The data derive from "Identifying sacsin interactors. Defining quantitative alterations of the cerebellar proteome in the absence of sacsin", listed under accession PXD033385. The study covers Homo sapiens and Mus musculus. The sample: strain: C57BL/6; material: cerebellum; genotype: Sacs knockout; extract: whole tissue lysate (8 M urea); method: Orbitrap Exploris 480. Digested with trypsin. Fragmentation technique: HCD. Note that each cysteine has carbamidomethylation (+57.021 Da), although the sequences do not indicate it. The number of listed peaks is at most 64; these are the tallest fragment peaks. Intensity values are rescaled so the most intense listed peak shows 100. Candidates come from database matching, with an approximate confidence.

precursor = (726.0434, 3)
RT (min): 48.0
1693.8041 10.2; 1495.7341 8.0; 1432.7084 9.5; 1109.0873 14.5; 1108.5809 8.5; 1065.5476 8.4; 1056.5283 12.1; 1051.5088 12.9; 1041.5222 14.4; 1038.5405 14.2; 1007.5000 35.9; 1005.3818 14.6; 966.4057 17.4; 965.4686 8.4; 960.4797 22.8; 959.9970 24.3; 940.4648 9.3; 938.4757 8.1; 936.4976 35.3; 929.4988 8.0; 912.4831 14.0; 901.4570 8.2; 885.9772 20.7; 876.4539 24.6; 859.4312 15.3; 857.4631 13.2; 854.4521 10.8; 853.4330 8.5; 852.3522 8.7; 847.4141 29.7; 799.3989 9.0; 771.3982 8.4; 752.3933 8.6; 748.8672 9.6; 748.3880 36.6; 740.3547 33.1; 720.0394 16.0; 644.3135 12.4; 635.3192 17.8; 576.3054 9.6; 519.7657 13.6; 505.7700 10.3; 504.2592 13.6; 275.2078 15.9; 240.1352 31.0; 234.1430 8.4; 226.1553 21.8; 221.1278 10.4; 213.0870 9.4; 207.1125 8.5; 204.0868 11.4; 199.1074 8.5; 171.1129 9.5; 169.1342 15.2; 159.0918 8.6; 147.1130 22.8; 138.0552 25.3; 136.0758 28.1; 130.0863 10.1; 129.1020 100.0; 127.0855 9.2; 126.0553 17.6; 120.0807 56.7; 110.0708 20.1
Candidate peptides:
#1 EKPKPTPDYLMQLMNDKK: high, 99%
PTMs: none
Elemental formula: C96H158N24O29S2
Theoretical neutral mass: 2175.1068 Da
Error: +0.7 ppm
Backbone bonds with an ion: 10 of 17
Precursor neutral mass: 2175.108 Da
Fragment ions: {"y1": 147.1130, "y2": 275.2078, "y5": 635.3192, "y6": 748.3880, "y7": 876.4539, "y8": 1007.5000, "y8^2": 504.2592, "y12": 1495.7341, "y14": 1693.8041, "y14^2": 847.4141, "y16^2": 959.9970, "b9": 1056.5283, "b13^2": 771.3982, "y1-H2O": 129.1020, "y1-NH3": 130.0863, "y7-NH3": 859.4312, "b2-H2O": 240.1352, "b9-H2O": 1038.5405, "b9-H2O^2": 519.7657, "b10-H2O^2": 576.3054, "precursor-H2O^3": 720.0394, "Y immonium": 136.0758}